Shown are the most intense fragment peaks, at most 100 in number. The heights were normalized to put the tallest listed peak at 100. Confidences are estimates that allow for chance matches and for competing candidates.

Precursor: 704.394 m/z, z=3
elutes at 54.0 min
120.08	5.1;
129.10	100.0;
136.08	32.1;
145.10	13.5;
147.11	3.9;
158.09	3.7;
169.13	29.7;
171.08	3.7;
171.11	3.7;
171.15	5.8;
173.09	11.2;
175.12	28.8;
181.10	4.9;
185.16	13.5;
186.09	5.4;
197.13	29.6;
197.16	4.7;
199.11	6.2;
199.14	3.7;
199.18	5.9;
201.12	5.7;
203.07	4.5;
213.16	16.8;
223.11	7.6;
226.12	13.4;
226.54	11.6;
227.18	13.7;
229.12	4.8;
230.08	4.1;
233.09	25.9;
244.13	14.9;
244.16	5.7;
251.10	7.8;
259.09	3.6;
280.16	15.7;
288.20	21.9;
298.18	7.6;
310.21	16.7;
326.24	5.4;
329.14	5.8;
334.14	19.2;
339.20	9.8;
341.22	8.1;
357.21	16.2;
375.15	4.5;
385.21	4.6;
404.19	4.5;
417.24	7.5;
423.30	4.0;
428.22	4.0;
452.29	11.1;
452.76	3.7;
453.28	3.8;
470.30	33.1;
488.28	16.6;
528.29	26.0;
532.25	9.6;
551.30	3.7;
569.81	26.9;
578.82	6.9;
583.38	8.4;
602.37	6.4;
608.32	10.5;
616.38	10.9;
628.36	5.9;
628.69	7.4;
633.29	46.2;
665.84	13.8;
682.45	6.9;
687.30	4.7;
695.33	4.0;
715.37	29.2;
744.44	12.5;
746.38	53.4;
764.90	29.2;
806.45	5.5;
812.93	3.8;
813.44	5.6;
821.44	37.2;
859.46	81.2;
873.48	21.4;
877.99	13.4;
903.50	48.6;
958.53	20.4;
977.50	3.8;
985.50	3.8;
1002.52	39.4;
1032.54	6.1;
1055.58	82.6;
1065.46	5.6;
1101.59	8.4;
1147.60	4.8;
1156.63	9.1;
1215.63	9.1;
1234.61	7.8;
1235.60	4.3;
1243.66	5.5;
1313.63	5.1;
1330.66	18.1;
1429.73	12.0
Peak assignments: 175.12 is y1, 288.20 is y2, 417.24 is y3, 488.28 is y4, 616.38 is y5, 744.44 is y6, 873.48 is y7, 1002.52 is y8, 1101.59 is y9, 551.30 is y9^2+, 1215.63 is y10, 608.32 is y10^2+, 1330.66 is y11, 665.84 is y11^2+, 1429.73 is y12, 715.37 is y12^2+, 764.90 is y13^2+, 821.44 is y14^2+, 877.99 is y15^2+, 628.36 is y16^3+, 229.12 is b2, 357.21 is b3, 470.30 is b4, 583.38 is b5, 682.45 is b6, 158.09 is y1-17, 985.50 is y8-17, 1313.63 is y11-17, 812.93 is y14-17^2+, 339.20 is b3-18, 452.29 is b4-18, 201.12 is a2, 326.24 is int(ILV), 329.14 is int(VDN), 628.69 is y16^3+ 13C
Candidate: LDKILVVDNVEEQKAELR (near certain)
Molecular formula: C92H159N25O31 | Explained intensity: 33% | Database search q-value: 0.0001 | Protein's organism: Fervidobacterium pennivorans | Precursor neutral mass: 2110.160 Da | Order taken from the database: L1-D2

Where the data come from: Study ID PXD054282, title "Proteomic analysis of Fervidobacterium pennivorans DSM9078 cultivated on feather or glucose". Source species: Fervidobacterium pennivorans DSM 9078. The sample: strain: DSM 9078; genome: CP003260. Enzyme: trypsin. Instrument for these spectra: Orbitrap Exploris 480.